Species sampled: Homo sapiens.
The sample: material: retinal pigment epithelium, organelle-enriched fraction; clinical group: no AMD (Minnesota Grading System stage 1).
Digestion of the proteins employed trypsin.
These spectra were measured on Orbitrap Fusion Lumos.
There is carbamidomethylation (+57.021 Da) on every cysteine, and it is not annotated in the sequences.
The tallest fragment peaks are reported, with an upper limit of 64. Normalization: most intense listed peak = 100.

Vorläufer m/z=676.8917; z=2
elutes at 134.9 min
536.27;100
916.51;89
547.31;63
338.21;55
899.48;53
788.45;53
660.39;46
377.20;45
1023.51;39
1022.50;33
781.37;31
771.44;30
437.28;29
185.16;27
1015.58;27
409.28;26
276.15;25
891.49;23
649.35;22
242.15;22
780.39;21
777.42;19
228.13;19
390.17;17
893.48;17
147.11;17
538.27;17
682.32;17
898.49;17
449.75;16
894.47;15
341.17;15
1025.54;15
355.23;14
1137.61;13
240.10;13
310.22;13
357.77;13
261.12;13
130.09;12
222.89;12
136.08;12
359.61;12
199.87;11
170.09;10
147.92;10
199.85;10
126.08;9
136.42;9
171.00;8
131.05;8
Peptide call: (pyro)-QLLVQQLGLTEK 0.99
Formula: C61H105N15O19
Monoisotopic mass: 1351.7711 Da
Mass error: -1.7 ppm
Organism: Homo sapiens
Order taken from the database: Q1-L3, G8-L9
Peak labels: y8 at 916.51, y5 at 547.31, b3 at 338.21, y8-NH3 at 899.48, y7 at 788.45, y6 at 660.39, y3 at 377.20, b4 at 437.28, y9 at 1015.58, a4 at 409.28, y2 at 276.15, int(QL) at 242.15, int(VQ) at 228.13, y1 at 147.11, y8-H2O at 898.49, y8-H2O++ at 449.75, a3 at 310.22, y1-NH3 at 130.09